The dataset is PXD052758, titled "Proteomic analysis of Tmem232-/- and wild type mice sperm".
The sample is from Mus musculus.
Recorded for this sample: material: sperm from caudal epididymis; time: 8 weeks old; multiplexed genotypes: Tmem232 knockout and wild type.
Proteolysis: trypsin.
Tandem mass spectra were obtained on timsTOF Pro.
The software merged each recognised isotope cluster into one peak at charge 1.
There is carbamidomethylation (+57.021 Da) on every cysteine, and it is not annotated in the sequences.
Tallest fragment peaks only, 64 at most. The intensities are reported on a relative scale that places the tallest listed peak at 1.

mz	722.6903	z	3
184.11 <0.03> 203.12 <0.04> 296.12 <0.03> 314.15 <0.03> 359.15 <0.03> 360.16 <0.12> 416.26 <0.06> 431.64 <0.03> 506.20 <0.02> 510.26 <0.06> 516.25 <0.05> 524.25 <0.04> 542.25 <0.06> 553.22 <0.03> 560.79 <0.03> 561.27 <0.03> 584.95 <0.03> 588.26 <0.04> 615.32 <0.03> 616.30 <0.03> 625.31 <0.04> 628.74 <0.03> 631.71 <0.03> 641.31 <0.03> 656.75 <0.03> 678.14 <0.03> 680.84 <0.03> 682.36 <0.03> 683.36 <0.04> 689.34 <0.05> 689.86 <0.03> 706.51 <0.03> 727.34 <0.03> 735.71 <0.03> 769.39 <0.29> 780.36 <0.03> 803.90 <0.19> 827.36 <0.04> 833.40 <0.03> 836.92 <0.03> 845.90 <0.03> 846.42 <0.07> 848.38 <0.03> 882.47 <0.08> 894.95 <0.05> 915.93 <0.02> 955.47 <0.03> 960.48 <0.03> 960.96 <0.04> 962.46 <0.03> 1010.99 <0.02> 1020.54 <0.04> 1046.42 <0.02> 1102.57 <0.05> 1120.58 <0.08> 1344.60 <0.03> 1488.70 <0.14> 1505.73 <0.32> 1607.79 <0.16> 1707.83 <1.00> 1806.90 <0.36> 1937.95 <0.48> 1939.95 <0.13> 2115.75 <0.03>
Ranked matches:
* EVMVTTQEQTHISHEQIR - 99%
Modifications: none | Molecular formula: C90H148N28O32S | Mass error: -2.1 ppm | Bonds covered: 12 of 17
Ions assigned:
mz,ion
416.26,y3
682.36,y5
769.39,y6
882.47,y7
510.26,y8^2
1120.58,y9
560.79,y9^2
689.34,y11^2
1505.73,y12
803.90,y13^2
1707.83,y14
1806.90,y15
1937.95,y16
360.16,b3
1102.57,y9-18
616.30,y10-17^2
680.84,y11-17^2
1488.70,y12-17
845.90,y14-17^2
894.95,y15-18^2
960.48,y16-18^2
960.96,y16-17^2
542.25,b5-18